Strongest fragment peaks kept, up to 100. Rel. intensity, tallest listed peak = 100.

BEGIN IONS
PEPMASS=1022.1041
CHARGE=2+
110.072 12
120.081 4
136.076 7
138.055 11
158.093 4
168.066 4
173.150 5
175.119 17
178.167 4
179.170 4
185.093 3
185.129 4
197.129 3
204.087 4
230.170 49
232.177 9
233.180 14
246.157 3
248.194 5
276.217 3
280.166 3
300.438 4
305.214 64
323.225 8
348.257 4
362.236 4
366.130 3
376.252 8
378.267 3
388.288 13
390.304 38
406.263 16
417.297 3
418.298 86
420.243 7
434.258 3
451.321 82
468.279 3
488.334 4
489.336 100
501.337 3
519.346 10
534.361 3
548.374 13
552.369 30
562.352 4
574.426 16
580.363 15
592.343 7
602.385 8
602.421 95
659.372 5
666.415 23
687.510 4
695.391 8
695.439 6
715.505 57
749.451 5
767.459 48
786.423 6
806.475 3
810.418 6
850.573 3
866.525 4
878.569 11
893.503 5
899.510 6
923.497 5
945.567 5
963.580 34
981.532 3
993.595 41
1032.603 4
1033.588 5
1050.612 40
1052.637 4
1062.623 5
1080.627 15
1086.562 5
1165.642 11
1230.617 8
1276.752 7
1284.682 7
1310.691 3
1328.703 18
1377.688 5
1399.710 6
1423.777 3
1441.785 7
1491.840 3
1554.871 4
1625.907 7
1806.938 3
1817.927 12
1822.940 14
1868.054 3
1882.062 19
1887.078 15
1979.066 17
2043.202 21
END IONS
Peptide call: (tmtpro)-IAIIYDSPVTNTK(tmtpro) 99%
Mods: a TMTpro tag on the N-terminus and a TMTpro tag on K13
Chemical formula: C81[13C]14H157N17[15N]4O27
Calculated mass: 2042.1909 Da
Share of listed intensity explained: 67%
Cleavages seen: 12 of 12
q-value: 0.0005
Protein match: Acyl-CoA synthetase short-chain family member 3, mitochondrial (ACSS3, Q9H6R3)
Fragment ions: 451.321 = y1, 552.369 = y2, 666.415 = y3, 767.459 = y4, 866.525 = y5, 963.580 = y6, 1050.612 = y7, 1165.642 = y8, 1328.703 = y9, 1441.785 = y10, 1554.871 = y11, 1625.907 = y12, 418.298 = b1, 489.336 = b2, 602.421 = b3, 715.505 = b4, 878.569 = b5, 993.595 = b6, 1080.627 = b7, 1276.752 = b9, 1491.840 = b11, 534.361 = y2-H2O, 749.451 = y4-H2O, 945.567 = y6-H2O, 1032.603 = y7-H2O, 1033.588 = y7-NH3, 1310.691 = y9-H2O, 1423.777 = y10-H2O, 1062.623 = b7-H2O, 390.304 = a1, 574.426 = a3, 687.510 = a4, 850.573 = a5, 1052.637 = a7, 2043.202 = precursor, 185.093 = SP internal, 185.129 = AI internal, 197.129 = PV internal, 366.130 = YDS internal, 136.076 = immonium Y, 305.214 = cleaved tag

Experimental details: The sample derives from Homo sapiens. Peptides were generated by digestion with trypsin. Instrument: Q Exactive HF-X. Where isotope peaks gave a fragment's charge, it was converted to its singly charged m/z.